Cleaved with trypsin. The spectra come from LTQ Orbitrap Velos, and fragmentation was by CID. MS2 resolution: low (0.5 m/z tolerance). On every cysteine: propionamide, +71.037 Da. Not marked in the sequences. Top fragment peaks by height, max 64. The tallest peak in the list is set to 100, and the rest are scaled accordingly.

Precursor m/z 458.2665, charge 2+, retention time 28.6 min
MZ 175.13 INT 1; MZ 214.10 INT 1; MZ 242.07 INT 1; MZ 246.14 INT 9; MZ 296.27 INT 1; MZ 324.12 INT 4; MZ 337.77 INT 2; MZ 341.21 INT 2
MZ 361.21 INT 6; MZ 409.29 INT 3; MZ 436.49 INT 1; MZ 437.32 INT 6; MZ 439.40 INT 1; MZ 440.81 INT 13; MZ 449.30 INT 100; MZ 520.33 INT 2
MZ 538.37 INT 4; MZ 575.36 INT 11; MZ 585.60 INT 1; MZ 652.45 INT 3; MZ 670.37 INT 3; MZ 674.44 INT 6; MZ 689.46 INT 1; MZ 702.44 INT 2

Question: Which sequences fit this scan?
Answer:
- QLVLTDAR, firm, 99%

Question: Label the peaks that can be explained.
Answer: 175.13 = y1 | 246.14 = y2 | 324.12 = b3-17 | 337.77 = y6^2 | 341.21 = b3 | 361.21 = y3 | 437.32 = b4-17 | 449.30 = prec-18^2 | 538.37 = b5-17 | 575.36 = y5 | 652.45 = b6-18 | 670.37 = b6 | 674.44 = y6